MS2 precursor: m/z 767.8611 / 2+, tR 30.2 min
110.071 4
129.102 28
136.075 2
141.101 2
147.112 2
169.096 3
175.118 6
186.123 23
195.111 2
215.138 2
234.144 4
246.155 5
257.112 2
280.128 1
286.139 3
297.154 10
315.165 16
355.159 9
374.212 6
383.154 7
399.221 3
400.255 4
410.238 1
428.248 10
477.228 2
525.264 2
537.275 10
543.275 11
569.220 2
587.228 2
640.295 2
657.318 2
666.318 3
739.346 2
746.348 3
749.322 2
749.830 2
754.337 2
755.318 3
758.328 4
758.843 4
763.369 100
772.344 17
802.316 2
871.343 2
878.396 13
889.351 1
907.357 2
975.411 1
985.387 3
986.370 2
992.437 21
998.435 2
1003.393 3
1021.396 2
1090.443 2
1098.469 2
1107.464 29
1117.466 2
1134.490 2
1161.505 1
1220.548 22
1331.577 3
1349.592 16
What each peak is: 175.118 (y1); 246.155 (y2); 374.212 (y3); 537.275 (y4); 666.318 (y5); 763.369 (y6); 878.396 (y7); 992.437 (y8); 1107.464 (y9); 1220.548 (y10); 1349.592 (y11); 739.346 (y12++); 186.123 (b2); 315.165 (b3); 428.248 (b4); 543.275 (b5); 657.318 (b6); 772.344 (b7); 998.435 (b9); 1161.505 (b10); 746.348 (y6-NH3); 975.411 (y8-NH3); 1090.443 (y9-NH3); 1331.577 (y11-H2O); 169.096 (b2-NH3); 297.154 (b3-H2O); 410.238 (b4-H2O); 525.264 (b5-H2O); 640.295 (b6-NH3); 754.337 (b7-H2O); 755.318 (b7-NH3); 400.255 (a4); 136.075 (imm Y)
First choice: GKELDNDPEYQAR - 99%
Mods: none | Formula: C64H99N19O25 | Precursor error: +1.1 ppm | Matched intensity: 76% | Cleavages seen: 12 of 12 | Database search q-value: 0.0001 | Species: Vibrio cholerae | Precursor neutral mass: 1533.708 Da | Residues whose order the peaks leave open: none

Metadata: Sample from Vibrio cholerae O1 biovar El Tor str. N16961. Sample conditions: material: cell lysate immunoprecipitate; genotype: wild type with SPA-tagged vcdP over-expression plasmid; treatment: anti-FLAG pull-down; medium: LB; time: mid-log phase. Protein digestion was performed with trypsin. Instrument: Q Exactive Plus; fragmentation: HCD.